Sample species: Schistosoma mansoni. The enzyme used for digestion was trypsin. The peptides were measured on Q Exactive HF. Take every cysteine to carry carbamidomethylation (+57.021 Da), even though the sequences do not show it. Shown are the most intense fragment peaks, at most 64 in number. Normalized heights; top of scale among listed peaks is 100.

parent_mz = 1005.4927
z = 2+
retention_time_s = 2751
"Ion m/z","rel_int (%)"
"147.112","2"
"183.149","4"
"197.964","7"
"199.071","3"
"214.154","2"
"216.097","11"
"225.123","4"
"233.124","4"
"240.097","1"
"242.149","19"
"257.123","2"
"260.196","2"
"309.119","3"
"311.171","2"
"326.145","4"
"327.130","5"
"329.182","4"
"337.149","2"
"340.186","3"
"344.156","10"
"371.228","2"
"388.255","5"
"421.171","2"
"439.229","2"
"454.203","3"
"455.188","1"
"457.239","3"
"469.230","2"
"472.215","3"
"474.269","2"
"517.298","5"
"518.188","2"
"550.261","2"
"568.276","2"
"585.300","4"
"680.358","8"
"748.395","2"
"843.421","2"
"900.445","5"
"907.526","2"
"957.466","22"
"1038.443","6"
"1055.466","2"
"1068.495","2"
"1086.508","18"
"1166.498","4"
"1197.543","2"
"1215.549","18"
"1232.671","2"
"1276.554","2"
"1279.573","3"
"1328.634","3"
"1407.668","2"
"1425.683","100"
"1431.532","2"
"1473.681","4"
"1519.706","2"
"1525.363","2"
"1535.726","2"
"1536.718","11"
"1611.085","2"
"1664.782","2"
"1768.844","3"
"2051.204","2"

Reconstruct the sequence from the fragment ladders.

Precursor: m/z 1005.4927; charge: 2+; neutral mass: 2008.971 Da.

y series, read from the C-terminus, starting from water plus a proton (19.018):
y1 147.112: +128.094 = K
y2 260.196: +113.084 = L/I
y3 388.255: +128.059 = Q
y4 517.298: +129.043 = E
y5 680.358: +163.060 = Y
y6 843.421: +163.063 = Y
y7 900.445: +57.024 = G
y8 957.466: +57.021 = G
y9 1086.508: +129.042 = E
y10 1215.549: +129.041 = E
y11 1328.634: +113.085 = L/I
y12 1425.683: +97.049 = P
y? 1768.844: +343.161 = a gap that this step does not resolve
Step from the last y ion to MH+: 241.13 = a mass that would fit L/I + Q

Reading from the N-terminal end, the b series starts at a proton (1.007):
b2 242.149: +241.142 = a mass that would fit L/I + Q
b3 329.182: +87.033 = S
b4 457.239: +128.057 = Q
b5 585.300: +128.061 = Q

Sequence with mass gaps: <241.142>SQQPLEEGGYYEQLK. Leu and Ile weigh the same, so both are written L.

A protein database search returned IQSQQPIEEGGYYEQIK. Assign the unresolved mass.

- IQ: calculated 241.143, observed 241.142
The peptide's calculated mass is 2008.974 Da.

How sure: very strong
Peaks accounted for:
- 147.112: y1
- 260.196: y2
- 388.255: y3
- 517.298: y4
- 680.358: y5
- 843.421: y6
- 900.445: y7
- 957.466: y8
- 1086.508: y9
- 1215.549: y10
- 1328.634: y11
- 1425.683: y12
- 1768.844: y15
- 242.149: b2
- 329.182: b3
- 457.239: b4
- 585.300: b5
- 371.228: y3-17
- 1068.495: y9-18
- 1197.543: y10-18
- 1407.668: y12-18
- 1535.726: y13-18
- 1536.718: y13-17
- 1664.782: y14-17
- 225.123: b2-17
- 311.171: b3-18
- 439.229: b4-18
- 568.276: b5-17
- 214.154: a2
- 216.097: internal QS
- 257.123: internal QQ
- 326.145: internal QSQ-18
- 340.186: internal PIE
- 344.156: internal QSQ
- 421.171: internal YEQ
- 469.230: internal PIEE
- 472.215: internal QSQQ